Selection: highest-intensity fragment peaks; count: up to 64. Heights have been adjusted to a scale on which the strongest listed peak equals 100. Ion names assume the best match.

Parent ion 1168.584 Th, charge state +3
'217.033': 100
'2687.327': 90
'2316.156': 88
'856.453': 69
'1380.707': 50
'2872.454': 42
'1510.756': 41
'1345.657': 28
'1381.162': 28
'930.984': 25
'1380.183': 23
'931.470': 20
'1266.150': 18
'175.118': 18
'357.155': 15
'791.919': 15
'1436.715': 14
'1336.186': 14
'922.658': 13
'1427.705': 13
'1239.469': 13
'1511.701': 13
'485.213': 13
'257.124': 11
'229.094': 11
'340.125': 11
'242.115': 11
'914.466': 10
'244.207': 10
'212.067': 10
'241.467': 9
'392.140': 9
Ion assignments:
- 175.12: y1
- 212.07: b2-NH3
- 229.09: b2
- 257.12: int(QQ)
- 340.13: b3-NH3
- 357.16: b3
- 485.21: b4
- 791.92: y13^2
- 856.45: y14^2
- 1336.19: y23-NH3^2
- 1380.18: y24^2
- 1427.71: y25-H2O^2
- 1436.72: y25^2
- 2316.16: y19
- 2872.45: y25
Potential peptides: {"NNQQFLAGTVDTQFIDENPELFQLRPAQNR": "90%"}
Modified residues: none | Formula: C153H235N45O50 | Bonds covered: 9 of 29 | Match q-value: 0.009 | Source protein: Pyruvate carboxylase, mitochondrial (PC, P11498) | Taxon: Homo sapiens | Measured neutral mass: 3502.730 Da | Peptide ends: one end was not made by the enzyme | Residues the ladder does not order: A7-D11, T12-D16, N18-N29

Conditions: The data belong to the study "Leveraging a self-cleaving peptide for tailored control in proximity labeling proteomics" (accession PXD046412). The sample comes from Homo sapiens. Recorded for this sample: material: cells; extract: streptavidin pull-down of biotinylated proteins. The enzyme used for digestion was trypsin. Data acquired on Q Exactive HF. The peak lists were processed by MaxQuant, which moves fragments of known charge to their 1+ m/z.